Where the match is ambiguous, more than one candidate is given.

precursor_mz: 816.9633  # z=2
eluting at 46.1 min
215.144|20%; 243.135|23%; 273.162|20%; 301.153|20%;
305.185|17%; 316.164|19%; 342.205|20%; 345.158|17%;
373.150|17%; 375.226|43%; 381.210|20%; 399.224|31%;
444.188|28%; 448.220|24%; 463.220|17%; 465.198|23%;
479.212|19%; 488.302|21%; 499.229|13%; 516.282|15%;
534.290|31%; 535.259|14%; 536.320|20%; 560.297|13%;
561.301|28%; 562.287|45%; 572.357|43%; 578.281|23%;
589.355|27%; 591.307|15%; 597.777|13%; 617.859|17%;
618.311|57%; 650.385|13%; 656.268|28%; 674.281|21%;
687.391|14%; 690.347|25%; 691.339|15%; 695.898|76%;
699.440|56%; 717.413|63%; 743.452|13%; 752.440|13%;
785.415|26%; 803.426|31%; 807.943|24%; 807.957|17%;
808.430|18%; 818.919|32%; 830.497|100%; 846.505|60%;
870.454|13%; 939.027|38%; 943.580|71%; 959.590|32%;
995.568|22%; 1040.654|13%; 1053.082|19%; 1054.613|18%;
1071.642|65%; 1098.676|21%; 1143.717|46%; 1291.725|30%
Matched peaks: y3 (375.226), y4 (488.302), y5 (589.355), y6 (717.413), y7 (830.497), y8 (943.580), y9 (1071.642), y9++ (536.320), y10++ (617.859), y11 (1291.725), y12++ (695.898), y13++ (752.440), b2 (243.135), b3 (342.205), b4 (399.224), b5 (562.287), b6 (690.347), b7 (803.426), y9-NH3 (1054.613), y12-NH3++ (687.391), b4-H2O (381.210), b7-H2O (785.415), a5 (534.290), prec-H2O++ (807.957), VGYQ internal (448.220)
Proposed peptides:
* EIVGYQIIQTLLDK	99%
Formula: C75H125N17O23; Calculated mass: 1631.9134 Da; Precursor mass error: -0.8 ppm; Matched intensity: 48%; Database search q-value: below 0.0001; Observed mass: 1631.912 Da

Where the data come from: Source species: Flavobacterium sp. F52. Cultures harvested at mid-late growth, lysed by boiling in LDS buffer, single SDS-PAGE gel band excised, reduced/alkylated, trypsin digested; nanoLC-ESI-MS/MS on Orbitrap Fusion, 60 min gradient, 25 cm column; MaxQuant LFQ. The sample: strain: DSM2064 (UW101); material: whole cells; medium: minimal A medium with glucose. Proteins were cut into peptides with trypsin. Data were collected on Orbitrap Fusion.